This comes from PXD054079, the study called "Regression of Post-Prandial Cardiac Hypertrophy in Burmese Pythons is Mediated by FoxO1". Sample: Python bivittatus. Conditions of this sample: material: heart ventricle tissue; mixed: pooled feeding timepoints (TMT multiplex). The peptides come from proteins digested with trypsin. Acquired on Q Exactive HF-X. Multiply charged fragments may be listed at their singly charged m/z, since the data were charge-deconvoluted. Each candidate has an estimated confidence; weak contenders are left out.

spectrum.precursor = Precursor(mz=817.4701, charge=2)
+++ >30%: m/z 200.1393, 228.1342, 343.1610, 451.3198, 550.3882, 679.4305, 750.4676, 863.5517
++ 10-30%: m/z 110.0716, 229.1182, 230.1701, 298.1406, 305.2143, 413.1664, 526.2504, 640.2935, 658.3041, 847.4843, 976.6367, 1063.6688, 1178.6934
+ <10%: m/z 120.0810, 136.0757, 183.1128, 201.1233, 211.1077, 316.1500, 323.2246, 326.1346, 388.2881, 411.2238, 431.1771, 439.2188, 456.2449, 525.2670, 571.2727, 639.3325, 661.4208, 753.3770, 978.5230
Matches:
  NLDLDSIIAEVK(+304.21) (0.99)
Modified residues: a TMTpro tag on K12
Elemental formula: C66[13C]7H125N15[15N]2O24
Monoisotopic mass: 1632.9259 Da
Precursor error: -0.1 ppm
Share of listed intensity explained: 85%
Bonds covered: 10 of 11
Observed mass: 1632.926 Da
Order taken from the database: N1-L2
Annotated peaks: 451.3198 [y1], 750.4676 [y4], 863.5517 [y5], 228.1342 [b2], 550.3882 [y2], 679.4305 [y3], 343.1610 [b3], 200.1393 [a2], 1063.6688 [y7], 976.6367 [y6], 305.2143 [tag ion], 1178.6934 [y8], 658.3041 [b6], 229.1182 [internal-LD], 640.2935 [b6-H2O], 298.1406 [internal-LDS-H2O], 201.1233 [internal-SI], 456.2449 [b4], 211.1077 [b2-NH3], 661.4208 [y3-H2O], 571.2727 [b5], 753.3770 [b7-H2O], 316.1500 [internal-LDS], 326.1346 [b3-NH3], 431.1771 [internal-DLDS], 183.1128 [internal-SI-H2O], 439.2188 [b4-NH3]